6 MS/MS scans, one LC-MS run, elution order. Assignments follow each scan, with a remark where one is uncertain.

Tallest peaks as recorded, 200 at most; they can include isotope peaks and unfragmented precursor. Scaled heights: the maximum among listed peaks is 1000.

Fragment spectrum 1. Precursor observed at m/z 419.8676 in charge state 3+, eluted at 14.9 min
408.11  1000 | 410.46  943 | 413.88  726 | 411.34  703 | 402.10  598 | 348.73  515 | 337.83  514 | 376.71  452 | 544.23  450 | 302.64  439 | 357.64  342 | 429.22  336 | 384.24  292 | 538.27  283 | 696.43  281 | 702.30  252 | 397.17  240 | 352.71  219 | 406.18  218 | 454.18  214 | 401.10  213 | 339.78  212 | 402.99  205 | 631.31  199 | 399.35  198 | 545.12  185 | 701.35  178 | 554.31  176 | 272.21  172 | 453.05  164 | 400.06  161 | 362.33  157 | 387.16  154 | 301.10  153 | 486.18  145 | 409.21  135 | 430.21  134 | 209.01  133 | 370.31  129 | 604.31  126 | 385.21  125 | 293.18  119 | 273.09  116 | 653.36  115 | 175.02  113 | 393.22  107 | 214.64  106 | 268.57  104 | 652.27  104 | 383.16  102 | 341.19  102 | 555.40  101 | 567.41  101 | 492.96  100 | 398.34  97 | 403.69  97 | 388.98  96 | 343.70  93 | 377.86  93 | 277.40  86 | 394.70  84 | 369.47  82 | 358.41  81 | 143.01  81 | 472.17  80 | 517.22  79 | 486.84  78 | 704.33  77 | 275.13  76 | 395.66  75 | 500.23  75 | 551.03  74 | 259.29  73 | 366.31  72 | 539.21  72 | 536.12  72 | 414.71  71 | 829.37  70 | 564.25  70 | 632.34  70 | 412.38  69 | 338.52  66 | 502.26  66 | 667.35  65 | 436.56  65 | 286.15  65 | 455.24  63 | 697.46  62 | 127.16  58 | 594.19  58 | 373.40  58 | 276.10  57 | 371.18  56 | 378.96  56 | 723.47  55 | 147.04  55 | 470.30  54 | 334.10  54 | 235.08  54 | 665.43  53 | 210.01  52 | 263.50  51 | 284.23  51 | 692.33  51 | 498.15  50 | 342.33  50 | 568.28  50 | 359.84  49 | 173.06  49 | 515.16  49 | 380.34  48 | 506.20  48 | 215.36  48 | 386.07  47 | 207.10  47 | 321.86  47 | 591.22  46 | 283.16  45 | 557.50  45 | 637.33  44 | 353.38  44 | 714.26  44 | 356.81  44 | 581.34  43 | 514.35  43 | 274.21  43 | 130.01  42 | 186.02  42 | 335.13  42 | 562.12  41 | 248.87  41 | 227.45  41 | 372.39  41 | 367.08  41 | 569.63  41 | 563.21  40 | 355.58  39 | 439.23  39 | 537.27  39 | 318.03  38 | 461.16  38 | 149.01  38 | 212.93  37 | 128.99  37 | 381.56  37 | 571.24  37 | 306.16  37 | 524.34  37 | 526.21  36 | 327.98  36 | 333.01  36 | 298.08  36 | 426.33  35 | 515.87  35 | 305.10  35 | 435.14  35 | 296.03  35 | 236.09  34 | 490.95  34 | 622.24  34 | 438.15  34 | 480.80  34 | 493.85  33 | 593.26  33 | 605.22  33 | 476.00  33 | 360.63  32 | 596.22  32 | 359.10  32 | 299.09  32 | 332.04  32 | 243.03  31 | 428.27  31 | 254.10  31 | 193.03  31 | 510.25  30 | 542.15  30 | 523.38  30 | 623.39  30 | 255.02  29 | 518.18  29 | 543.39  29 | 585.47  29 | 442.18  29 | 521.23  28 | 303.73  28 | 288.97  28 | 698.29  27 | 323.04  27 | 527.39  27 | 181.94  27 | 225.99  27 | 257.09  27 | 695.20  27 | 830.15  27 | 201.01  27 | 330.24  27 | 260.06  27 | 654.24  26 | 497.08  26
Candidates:
1. THLTTC(cam)DPNAK	likely
Marked peaks:
429.22 y4+
544.23 y5+
704.33 y6+
352.71 y6++
554.31 b5+
357.64 b6++
829.37 b7+
348.73 b6-H2O++
413.88 prec-H2O+++
430.21 y4+ isotope
545.12 y5+ isotope

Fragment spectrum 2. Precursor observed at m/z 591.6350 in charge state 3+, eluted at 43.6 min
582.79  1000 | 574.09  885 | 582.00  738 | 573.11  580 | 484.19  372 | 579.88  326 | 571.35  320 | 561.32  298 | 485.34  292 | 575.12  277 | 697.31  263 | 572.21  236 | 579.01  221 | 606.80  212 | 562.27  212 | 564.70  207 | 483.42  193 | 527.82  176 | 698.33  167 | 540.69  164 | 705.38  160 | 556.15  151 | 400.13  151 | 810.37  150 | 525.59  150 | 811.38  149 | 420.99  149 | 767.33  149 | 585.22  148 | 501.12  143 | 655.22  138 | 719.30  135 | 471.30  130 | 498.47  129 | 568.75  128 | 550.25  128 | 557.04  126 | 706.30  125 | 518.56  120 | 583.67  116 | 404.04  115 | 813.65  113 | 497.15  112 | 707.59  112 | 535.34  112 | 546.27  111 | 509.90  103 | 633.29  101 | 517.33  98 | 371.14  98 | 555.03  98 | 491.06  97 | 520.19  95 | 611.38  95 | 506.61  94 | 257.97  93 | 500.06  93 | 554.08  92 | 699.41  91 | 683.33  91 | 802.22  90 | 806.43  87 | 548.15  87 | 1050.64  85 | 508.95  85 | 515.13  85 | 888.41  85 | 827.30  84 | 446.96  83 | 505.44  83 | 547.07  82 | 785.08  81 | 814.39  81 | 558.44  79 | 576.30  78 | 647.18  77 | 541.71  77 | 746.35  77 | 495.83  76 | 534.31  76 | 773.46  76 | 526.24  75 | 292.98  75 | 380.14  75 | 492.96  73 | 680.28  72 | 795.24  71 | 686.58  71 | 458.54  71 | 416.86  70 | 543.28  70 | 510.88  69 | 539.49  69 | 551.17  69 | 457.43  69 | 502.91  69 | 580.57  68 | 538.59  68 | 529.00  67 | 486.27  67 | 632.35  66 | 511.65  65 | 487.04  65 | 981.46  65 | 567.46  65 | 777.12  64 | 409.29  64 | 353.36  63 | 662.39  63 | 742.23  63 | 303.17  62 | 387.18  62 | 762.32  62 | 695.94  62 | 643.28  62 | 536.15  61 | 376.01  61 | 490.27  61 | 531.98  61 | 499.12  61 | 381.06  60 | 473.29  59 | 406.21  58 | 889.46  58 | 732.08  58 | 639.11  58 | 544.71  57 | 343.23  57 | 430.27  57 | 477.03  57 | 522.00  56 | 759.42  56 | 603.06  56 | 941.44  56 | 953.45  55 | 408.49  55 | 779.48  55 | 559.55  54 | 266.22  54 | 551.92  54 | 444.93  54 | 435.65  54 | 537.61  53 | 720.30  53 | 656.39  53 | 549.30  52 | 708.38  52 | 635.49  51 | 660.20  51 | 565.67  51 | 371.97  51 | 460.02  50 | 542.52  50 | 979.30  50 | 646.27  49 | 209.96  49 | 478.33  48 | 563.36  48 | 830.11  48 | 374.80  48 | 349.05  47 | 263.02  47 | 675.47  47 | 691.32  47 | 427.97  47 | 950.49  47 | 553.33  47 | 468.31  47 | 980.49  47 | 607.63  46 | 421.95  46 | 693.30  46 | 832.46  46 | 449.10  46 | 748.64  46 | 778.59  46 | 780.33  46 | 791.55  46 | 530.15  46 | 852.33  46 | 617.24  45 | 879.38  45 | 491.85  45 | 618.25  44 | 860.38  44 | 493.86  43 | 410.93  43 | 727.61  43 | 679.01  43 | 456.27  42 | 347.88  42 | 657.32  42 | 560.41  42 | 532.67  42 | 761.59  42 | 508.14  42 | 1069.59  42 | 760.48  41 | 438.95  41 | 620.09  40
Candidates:
1. KEAAPSVEELSAGEDLK	very likely
Molecular formula: C75H125N19O30
Calculated monoisotopic mass: 1771.8840 Da
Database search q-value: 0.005
Marked peaks:
561.32 y5+
632.35 y6+
719.30 y7+
832.46 y8+
400.13 b4+
497.15 b5+
683.33 b7+
941.44 b9+
471.30 b9++
527.82 b10++
571.35 b11++
606.80 b12++
720.30 y7+ isotope

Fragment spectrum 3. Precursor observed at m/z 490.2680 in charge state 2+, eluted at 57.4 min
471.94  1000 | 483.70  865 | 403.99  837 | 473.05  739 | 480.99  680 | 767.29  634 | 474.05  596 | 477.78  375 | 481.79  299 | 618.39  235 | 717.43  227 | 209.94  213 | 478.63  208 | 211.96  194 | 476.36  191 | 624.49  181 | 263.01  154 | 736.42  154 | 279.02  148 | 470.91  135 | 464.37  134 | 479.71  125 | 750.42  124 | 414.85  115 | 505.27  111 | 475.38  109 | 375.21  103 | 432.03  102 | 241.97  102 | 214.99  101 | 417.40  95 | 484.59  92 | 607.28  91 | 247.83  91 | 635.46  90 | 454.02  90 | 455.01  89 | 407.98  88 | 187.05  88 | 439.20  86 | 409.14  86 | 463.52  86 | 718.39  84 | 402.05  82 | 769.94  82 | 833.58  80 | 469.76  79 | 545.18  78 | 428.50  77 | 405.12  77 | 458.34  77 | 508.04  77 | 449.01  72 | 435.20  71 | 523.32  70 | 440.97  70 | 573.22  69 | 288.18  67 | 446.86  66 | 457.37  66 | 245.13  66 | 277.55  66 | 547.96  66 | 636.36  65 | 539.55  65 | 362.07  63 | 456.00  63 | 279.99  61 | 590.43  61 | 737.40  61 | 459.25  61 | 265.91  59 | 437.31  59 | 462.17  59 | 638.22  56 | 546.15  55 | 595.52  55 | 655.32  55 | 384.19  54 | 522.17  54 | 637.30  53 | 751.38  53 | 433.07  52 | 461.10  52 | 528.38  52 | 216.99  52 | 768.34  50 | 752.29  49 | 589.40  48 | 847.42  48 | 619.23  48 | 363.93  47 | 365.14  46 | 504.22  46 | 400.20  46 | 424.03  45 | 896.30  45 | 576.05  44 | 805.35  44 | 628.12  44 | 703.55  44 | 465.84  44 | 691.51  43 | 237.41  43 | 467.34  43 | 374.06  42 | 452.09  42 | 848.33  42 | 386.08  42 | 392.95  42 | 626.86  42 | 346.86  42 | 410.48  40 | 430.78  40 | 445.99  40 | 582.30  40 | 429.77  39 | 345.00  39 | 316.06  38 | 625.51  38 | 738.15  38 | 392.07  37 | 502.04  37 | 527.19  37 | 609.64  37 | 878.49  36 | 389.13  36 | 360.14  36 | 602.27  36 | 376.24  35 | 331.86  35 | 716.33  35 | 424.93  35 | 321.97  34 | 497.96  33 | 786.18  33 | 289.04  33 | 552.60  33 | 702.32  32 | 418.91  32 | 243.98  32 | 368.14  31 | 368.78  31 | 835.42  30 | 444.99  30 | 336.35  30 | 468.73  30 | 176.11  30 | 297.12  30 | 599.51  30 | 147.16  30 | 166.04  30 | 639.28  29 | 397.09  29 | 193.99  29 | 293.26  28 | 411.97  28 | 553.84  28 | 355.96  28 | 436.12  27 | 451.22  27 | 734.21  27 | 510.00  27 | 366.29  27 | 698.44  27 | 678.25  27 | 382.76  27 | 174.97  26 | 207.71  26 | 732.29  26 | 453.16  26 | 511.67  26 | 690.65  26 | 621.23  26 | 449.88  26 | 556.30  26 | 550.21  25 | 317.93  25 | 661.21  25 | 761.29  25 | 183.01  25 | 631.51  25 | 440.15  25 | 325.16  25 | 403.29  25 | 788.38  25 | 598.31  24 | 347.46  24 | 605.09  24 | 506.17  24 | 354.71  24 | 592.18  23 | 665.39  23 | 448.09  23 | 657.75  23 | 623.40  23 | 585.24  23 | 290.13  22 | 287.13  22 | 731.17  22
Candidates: unassigned

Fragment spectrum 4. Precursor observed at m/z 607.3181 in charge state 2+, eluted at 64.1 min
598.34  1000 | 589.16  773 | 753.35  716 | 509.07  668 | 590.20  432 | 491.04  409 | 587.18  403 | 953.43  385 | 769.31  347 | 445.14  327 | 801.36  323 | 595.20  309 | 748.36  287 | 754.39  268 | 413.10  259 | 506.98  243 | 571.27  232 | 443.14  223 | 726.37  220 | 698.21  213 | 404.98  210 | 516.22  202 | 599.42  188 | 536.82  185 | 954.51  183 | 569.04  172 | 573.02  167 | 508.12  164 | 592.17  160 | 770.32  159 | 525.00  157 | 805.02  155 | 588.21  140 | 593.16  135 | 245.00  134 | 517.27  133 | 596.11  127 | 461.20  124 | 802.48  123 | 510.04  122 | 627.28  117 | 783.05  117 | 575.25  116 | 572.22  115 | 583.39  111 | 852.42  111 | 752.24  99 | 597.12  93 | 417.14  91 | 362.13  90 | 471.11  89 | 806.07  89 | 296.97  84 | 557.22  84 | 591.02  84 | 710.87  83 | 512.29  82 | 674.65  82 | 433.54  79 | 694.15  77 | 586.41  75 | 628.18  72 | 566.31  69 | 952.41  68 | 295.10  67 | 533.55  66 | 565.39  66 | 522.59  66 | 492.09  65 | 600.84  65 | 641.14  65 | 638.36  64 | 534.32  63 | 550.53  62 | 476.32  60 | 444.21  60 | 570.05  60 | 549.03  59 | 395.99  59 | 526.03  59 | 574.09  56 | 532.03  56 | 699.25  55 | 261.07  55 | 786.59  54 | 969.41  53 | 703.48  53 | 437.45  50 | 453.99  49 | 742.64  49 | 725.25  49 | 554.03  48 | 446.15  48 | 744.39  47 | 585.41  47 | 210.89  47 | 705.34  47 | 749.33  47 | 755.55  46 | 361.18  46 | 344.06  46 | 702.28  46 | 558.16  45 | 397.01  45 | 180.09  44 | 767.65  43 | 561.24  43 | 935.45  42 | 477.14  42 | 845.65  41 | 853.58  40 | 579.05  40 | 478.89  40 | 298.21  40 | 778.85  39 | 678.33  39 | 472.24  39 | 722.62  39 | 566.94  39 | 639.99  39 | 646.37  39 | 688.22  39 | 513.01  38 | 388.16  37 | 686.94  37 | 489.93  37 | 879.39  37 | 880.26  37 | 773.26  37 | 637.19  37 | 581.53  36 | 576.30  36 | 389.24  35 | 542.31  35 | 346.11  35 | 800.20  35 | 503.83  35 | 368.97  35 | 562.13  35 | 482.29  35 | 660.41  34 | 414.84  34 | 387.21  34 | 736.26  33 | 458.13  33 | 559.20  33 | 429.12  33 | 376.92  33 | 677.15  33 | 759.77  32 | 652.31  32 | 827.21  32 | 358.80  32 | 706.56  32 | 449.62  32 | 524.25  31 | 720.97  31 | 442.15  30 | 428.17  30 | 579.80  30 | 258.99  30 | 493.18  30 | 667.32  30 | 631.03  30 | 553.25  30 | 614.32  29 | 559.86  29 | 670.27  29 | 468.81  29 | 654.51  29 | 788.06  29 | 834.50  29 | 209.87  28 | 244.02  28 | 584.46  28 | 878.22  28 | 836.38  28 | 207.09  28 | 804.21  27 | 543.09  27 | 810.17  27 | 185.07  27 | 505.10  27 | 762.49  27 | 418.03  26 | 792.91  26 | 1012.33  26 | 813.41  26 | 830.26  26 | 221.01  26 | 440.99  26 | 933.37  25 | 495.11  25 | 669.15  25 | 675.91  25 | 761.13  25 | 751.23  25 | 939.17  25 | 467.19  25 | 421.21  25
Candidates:
1. IM(ox)TVPFFTNK	likely
Marked peaks:
509.07 y4+
753.35 y6+
953.43 y8+
461.20 b4+
705.34 b6+
443.14 b4-H2O+
362.13 b3+ or y3+
852.42 y7+ or b7+
598.34 prec-H2O++
444.21 b4-H2O+ isotope
510.04 y4+ isotope
754.39 y6+ isotope
954.51 y8+ isotope

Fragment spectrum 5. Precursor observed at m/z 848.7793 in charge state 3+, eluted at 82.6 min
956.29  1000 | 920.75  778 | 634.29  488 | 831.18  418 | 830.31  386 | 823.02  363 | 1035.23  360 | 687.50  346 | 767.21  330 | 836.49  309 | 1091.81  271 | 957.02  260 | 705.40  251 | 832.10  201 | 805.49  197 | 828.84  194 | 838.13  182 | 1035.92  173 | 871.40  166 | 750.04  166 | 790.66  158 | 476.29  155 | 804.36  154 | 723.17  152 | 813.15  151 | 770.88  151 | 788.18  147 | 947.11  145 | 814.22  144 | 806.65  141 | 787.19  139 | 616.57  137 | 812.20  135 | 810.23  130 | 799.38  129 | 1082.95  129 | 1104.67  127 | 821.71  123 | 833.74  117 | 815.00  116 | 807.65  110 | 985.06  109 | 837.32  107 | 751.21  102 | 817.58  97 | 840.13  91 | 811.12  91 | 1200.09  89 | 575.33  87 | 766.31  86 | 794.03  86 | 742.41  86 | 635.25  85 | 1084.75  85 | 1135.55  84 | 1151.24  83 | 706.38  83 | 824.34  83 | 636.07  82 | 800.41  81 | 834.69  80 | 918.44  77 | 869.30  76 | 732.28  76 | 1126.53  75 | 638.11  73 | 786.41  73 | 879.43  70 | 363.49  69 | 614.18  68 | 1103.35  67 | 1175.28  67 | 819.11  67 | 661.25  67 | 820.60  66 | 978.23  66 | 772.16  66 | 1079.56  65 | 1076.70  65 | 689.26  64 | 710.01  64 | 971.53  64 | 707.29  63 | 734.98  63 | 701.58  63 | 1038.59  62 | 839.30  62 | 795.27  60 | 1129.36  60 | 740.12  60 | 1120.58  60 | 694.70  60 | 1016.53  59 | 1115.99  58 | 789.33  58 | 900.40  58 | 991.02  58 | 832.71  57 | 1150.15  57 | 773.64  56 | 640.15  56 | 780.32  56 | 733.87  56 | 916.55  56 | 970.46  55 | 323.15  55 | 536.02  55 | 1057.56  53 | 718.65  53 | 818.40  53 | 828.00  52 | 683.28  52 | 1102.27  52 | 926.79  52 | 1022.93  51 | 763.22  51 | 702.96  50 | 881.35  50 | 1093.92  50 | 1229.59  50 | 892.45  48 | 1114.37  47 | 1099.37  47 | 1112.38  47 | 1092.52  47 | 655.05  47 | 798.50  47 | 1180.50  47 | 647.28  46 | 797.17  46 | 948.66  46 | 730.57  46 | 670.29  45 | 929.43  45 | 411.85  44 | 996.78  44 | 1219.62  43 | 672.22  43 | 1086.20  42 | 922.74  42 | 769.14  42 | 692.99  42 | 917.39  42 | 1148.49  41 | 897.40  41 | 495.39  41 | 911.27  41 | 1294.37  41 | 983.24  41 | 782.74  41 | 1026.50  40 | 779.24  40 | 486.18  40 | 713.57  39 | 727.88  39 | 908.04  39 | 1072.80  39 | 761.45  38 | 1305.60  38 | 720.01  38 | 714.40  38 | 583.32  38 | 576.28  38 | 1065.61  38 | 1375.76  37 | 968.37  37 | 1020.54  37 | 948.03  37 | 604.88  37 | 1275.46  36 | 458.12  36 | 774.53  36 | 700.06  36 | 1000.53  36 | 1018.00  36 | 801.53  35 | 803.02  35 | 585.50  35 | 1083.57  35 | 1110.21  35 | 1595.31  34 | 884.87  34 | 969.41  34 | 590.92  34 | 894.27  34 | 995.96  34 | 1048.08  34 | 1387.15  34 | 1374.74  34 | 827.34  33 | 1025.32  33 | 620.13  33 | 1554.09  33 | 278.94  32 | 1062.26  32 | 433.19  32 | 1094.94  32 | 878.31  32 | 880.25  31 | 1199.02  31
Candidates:
1. LAEPGLHFFNPFAGELVAGTLSTR	near certain
Molecular formula: C118H178N30O33
Calculated monoisotopic mass: 2543.3173 Da
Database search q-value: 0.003
Marked peaks:
476.29 y4+
634.29 y6+
705.40 y7+
804.36 y8+
767.21 y15++
1126.53 b10+
750.04 b14++
871.40 b16++
920.75 b17++
956.29 b18++
1035.23 b20++
1091.81 b21++
1135.55 b22++
947.11 b18-H2O++
635.25 y6+ isotope
706.38 y7+ isotope

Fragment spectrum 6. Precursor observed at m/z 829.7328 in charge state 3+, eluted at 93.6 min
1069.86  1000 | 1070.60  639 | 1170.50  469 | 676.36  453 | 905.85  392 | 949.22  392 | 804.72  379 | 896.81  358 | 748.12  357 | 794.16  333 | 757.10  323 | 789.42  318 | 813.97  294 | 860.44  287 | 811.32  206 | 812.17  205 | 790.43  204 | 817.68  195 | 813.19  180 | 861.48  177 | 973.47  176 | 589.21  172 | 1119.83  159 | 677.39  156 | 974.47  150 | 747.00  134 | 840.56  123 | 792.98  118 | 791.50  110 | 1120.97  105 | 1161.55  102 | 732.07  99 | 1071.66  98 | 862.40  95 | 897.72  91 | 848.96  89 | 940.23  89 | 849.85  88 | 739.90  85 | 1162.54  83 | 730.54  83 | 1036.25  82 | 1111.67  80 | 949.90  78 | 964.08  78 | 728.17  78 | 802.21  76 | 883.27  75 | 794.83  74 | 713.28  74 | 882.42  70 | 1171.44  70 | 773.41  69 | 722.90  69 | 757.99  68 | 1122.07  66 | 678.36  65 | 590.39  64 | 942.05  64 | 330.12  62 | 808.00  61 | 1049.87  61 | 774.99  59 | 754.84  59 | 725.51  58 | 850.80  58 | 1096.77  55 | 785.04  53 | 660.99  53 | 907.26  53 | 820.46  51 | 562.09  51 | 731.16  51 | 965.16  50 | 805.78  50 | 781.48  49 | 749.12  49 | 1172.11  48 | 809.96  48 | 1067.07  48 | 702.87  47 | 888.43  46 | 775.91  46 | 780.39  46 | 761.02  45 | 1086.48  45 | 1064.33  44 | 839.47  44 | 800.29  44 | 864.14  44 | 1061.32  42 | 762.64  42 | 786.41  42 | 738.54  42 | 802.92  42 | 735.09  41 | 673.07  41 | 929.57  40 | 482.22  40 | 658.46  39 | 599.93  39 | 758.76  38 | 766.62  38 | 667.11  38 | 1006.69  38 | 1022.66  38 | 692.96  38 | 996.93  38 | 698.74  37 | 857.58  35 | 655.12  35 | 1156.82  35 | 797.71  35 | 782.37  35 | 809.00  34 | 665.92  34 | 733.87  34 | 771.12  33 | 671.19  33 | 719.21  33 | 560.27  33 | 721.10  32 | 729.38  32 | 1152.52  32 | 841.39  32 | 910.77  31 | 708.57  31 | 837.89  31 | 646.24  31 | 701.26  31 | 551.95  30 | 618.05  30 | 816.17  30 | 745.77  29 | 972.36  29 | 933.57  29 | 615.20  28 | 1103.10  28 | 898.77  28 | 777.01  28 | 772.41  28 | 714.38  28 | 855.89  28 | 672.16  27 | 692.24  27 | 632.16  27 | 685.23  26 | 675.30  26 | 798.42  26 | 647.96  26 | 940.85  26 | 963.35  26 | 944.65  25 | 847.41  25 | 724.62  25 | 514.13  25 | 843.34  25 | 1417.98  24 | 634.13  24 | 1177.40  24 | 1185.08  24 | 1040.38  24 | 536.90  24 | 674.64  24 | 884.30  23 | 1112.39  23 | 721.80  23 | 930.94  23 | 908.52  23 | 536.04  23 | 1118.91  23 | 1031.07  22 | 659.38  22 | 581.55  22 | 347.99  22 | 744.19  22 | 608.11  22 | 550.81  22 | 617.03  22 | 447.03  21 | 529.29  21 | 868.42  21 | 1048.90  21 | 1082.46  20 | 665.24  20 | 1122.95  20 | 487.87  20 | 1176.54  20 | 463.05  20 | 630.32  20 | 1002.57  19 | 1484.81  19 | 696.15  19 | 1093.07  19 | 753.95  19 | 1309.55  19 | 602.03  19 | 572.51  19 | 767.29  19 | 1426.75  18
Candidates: not identified

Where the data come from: The protease here was trypsin. Peptide fragmentation: CID. Low-resolution MS/MS; allow 0.5 m/z on fragment masses.